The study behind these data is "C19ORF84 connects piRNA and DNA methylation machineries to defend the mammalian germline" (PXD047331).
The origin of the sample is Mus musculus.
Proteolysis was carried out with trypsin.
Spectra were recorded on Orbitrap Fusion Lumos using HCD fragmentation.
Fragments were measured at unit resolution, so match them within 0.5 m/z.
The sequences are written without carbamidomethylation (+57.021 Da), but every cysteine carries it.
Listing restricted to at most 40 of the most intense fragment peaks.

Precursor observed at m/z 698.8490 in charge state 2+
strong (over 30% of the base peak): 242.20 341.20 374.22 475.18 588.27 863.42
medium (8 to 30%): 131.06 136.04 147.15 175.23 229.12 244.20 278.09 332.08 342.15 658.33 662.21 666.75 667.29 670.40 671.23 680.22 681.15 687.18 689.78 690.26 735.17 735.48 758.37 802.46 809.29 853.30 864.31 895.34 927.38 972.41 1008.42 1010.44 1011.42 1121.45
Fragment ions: 475.18 is y4, 863.42 is y7, 588.27 is y5, 374.22 is y3, 1010.44 is y8, 735.48 is y6, 864.31 is y7 M+1, 809.29 is b7, 689.78 is precursor-H2O++, 229.12 is b2, 662.21 is b6, 1011.42 is y8 M+1
Putative peptide: LDSAM(ox)QFLTAQR (firm)
Molecular formula: C59H97N17O20S
Monoisotopic mass: 1395.6816 Da
Bond coverage: 7 of 11
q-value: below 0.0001